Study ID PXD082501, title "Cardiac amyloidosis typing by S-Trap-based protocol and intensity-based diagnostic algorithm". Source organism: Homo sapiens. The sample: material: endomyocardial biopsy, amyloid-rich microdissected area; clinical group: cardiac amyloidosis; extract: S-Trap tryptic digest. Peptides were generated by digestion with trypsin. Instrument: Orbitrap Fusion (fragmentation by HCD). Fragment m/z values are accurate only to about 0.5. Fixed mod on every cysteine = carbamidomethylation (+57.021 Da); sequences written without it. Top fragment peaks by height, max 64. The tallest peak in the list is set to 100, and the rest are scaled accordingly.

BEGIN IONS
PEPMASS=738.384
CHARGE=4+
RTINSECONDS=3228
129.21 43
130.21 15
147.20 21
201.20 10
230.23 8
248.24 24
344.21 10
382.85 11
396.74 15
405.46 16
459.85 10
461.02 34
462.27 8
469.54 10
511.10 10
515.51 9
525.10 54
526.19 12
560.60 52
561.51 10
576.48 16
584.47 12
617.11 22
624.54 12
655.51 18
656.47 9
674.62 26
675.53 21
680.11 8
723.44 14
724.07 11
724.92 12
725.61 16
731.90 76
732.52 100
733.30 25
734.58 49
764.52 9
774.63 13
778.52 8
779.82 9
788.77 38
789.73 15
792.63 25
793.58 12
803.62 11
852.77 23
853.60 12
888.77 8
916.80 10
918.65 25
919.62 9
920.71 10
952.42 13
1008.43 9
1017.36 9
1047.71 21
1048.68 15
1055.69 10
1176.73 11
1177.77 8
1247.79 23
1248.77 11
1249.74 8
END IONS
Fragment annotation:
m/z 147.20: y1 +K
m/z 248.24: y2 +T
m/z 462.27: y4 +TL
m/z 576.48: y5 +N
m/z 675.53: y6 +V
m/z 803.62: y7 +K
m/z 918.65: y8 +D
m/z 459.85: y8 2+
m/z 1047.71: y9 +E
m/z 1176.73: y10 +E
m/z 1247.79: y11 +A
m/z 624.54: y11 2+
m/z 916.80: y16 2+
m/z 584.47: b5
m/z 655.51: b6 +A
m/z 792.63: b7 +H
m/z 396.74: b7 2+
m/z 920.71: b8 +Q
m/z 461.02: b8 2+
m/z 525.10: b9 2+ +Q
m/z 560.60: b10 2+ +A
m/z 617.11: b11 2+ +L
m/z 674.62: b12 2+ +D
m/z 731.90: b13 2+ +D
m/z 788.77: b14 2+ +L
m/z 852.77: b15 2+ +Q
m/z 1017.36: b18 2+ +AEE
m/z 129.21: y1-H2O
m/z 230.23: y2-H2O
m/z 774.63: b7-H2O
m/z 764.52: a7
m/z 952.42: y17 2+ or b17 2+
m/z 656.47: b6 isotope
m/z 793.58: b7 isotope
m/z 919.62: y8 isotope
m/z 1177.77: y10 isotope
Candidate peptides:
- K[+14.0157]ALQEAHQQALDDLQAEEDKVNTLTK (confidence 0.45)
- KALQE[+14.0157]AHQQALDDLQAEEDKVNTLTK (confidence 0.40)
Same sequence; the site is what is uncertain.
Protein match: Myosin-7 (MYH7, P12883); Species: Homo sapiens; Neutral mass: 2949.507 Da